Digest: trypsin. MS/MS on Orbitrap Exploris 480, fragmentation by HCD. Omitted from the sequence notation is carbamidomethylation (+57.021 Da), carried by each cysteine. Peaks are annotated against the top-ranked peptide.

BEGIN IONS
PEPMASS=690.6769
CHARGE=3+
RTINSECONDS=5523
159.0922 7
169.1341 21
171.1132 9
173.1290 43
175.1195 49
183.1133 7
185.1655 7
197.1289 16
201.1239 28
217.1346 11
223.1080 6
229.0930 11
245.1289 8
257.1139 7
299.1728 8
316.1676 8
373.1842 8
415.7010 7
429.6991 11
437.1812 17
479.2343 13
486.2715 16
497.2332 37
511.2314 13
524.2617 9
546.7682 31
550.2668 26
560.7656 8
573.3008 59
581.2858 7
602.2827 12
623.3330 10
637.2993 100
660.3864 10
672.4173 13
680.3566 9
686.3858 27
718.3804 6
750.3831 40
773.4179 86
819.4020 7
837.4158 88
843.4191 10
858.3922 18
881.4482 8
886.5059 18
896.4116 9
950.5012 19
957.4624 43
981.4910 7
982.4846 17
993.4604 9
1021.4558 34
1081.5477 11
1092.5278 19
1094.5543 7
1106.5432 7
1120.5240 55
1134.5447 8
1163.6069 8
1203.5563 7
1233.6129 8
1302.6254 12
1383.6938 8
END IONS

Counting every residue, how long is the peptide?
19 residues.

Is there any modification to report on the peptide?
Reportable modification: yes; oxidation on M17.

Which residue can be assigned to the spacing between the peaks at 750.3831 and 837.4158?
With a residue mass of 87.0320, serine (S) matches the gap of 87.0327.

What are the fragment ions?
y5 at 637.2993 | y7 at 837.4158 | y7-CH4SO at 773.4179 | y5-CH4SO at 573.3008 | b11 at 1120.5240 | y1 at 175.1195 | b10 at 957.4624 | int. LS-CO at 173.1290 | y6 at 750.3831 | int. LS at 201.1239 | y6-CH4SO at 686.3858 | y4 at 550.2668 | a2 at 169.1341 | a11 at 1092.5278 | y8 at 950.5012 | y8-CH4SO at 886.5059 | y3 at 437.1812 | b5 at 486.2715 | b2 at 197.1289 | b10++ at 479.2343 | b13-H2O at 1302.6254 | int. PF-CO at 217.1346 | b6 at 623.3330 | b8 at 843.4191 | int. PFAAH at 524.2617 | b7 at 680.3566 | y11-CH4SO at 1163.6069 | y3-CH4SO at 373.1842 | int. PFA at 316.1676 | b11++ at 560.7656 | int. PF at 245.1289 | y13-CH4SO at 1383.6938 | b12 at 1233.6129 | y7-H2O at 819.4020 | int. LS-H2O at 183.1133 | int. PFAAHG at 581.2858

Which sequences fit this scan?
VPFAAHGYGGYLSLSIM(+15.99)DR (99%)

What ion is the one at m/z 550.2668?
The annotation at m/z 550.2668 is y4, which stands for the last 4 residues (IMDR), charge 1+.